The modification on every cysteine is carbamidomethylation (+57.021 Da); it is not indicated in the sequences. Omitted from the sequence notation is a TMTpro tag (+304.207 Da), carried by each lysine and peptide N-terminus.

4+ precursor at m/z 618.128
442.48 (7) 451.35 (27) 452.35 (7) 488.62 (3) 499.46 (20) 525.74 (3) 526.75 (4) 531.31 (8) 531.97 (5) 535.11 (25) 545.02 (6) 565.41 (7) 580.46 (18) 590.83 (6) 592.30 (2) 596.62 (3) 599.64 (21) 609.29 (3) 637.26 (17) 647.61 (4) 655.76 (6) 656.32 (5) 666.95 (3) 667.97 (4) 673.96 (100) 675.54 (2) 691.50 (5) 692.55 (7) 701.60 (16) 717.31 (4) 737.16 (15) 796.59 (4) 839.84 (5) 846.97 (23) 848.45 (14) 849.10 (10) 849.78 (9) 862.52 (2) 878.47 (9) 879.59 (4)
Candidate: LFPDTPLALEANKK
Probability: 0.99
PTMs: only the fixed ones | Formula: C96[13C]21H192N20[15N]6O30 | Calculated mass: 2468.4824 Da | Bond coverage: 9 of 13 | Species: Mus musculus | Order not shown by the fragments: L1-F2, P3-D4, P6-L7, N12-K13
Ion assignments:
y1 +K 451.35
y4^2 +ANK 535.11
y5^2 +E 599.64
y7^2 +AL 691.50
y9^2 +PL 796.59
y10^2 +T 846.97
b2 +LF 565.41
b5 +PDT 878.47
b8^2 +PLA 580.46
b9^2 +L 637.26
b10^2 +E 701.60
b11^2 +A 737.16
b13^3 +NK 673.96
y3^2 or y8^3 499.46
y1 M+1 452.35
b5 M+1 879.59

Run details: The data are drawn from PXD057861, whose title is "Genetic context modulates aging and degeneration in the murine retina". Sample species: Mus musculus. Experimental condition: material: retina; mixed conditions: nine mouse strains at 4, 12 and 18 months, both sexes, plus pooled carrier channel. The protein sample was treated with trypsin for digestion. Spectra were acquired by CID fragmentation; the instrument was Orbitrap Eclipse. Fragments were measured at unit resolution, so match them within 0.5 m/z.